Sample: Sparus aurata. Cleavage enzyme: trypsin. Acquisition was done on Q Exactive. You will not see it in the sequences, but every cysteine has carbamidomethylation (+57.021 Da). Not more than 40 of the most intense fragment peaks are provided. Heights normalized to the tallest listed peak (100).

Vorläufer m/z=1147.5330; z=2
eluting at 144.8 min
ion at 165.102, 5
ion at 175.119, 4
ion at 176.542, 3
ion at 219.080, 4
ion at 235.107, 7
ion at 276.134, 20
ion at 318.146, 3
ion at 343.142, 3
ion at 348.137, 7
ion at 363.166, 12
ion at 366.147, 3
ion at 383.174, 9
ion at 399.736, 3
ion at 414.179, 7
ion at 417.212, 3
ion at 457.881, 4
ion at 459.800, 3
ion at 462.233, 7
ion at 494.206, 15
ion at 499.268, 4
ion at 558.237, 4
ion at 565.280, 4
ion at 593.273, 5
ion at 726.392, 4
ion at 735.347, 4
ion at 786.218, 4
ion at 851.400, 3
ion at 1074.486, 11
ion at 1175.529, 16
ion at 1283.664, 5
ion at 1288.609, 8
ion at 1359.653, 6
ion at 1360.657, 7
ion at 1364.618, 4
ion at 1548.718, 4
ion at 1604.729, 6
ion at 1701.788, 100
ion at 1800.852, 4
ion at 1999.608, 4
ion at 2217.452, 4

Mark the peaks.
175.119 (y(1)), 219.080 (b(2)), 235.107 (internal SF), 276.134 (internal FQ), 343.142 (internal PGGM), 348.137 (b(3)-H2O), 363.166 (internal SFQ), 366.147 (b(3)), 414.179 (internal PGGMA), 462.233 (internal SFQV), 494.206 (b(4)), 565.280 (a(5)), 593.273 (b(5)), 726.392 (y(5)), 851.400 (y(15)^2), 1074.486 (y(8)), 1175.529 (y(9)), 1288.609 (y(10)), 1359.653 (y(11)), 1360.657 (y(11) isotope), 1604.729 (y(14)), 1701.788 (y(15)), 1800.852 (y(16))

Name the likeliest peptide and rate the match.
MSFQVPGGMAITGCMLQFYR, very strong

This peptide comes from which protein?
Sidoreflexin (SFXN2, A0A671X6B9), residues 90 to 109.

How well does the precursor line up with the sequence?
The calculated m/z equals 1147.5331; accordingly, the error equals -0.1 ppm.